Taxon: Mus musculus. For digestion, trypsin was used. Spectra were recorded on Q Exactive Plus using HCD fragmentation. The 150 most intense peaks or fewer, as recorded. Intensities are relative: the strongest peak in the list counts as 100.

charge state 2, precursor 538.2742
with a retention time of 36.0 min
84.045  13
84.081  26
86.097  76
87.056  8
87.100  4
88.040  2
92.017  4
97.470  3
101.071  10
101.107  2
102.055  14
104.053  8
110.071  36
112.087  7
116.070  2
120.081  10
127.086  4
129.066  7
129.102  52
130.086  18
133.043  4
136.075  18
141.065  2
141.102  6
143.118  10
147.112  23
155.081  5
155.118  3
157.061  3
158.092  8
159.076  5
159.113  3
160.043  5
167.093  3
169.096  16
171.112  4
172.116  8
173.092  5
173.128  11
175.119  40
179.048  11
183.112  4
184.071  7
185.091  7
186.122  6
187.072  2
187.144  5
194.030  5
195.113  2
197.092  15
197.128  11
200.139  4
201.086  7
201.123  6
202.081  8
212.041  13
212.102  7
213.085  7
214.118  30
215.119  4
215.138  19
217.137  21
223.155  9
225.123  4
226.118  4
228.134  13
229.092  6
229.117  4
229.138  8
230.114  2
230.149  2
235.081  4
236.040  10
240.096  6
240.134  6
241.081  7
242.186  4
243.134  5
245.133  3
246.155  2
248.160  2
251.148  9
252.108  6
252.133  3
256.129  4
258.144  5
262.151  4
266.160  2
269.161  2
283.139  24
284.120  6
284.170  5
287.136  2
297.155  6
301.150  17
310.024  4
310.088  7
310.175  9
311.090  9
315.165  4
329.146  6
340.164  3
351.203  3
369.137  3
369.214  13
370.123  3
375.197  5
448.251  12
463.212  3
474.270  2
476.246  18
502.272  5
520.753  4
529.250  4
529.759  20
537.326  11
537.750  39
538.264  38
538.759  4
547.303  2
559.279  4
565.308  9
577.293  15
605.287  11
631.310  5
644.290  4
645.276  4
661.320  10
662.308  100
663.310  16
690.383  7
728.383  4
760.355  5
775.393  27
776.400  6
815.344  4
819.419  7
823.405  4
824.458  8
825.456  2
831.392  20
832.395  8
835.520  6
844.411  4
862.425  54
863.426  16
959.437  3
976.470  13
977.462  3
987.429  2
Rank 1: VNSLGETAQ(+0.98)R [firm]
Mods: deamidation on Q9 | Chemical formula: C43H74N14O18 | Monoisotopic mass: 1074.5306 Da | Precursor error: +3.1 ppm | Backbone bonds with an ion: 8 of 9 | Protein: Spectrin alpha chain, non-erythrocytic 1 (Sptan1, P16546) | Protein positions: 1289-1298 | Species: Mus musculus | Residues the ladder does not order: A8-Q9
Fragment annotation: 84.045 Imm-E-H2O | 86.097 Imm-L/I | 87.056 Imm-N | 87.100 Imm-L/I M+1 | 102.055 Imm-E | 112.087 Imm-R-NH3 | 158.092 y1-NH3 | 175.119 y1 | 186.122 a2 | 197.092 b2-NH3 | 214.118 b2 | 215.119 b2 M+1 | 240.134 SLG-H2O internal | 258.144 SLG internal | 283.139 b3-H2O | 284.120 b3-NH3 | 287.136 y2-NH3 | 297.155 NSL-H2O internal | 301.150 b3 | 315.165 NSL internal | 375.197 y3 | 476.246 y4 | 529.759 precursor-NH3++ | 605.287 y5 | 662.308 y6 | 663.310 y6 M+1 | 775.393 y7 | 776.400 y7 M+1 | 844.411 y8-H2O | 862.425 y8 | 863.426 y8 M+1 | 959.437 y9-NH3 | 976.470 y9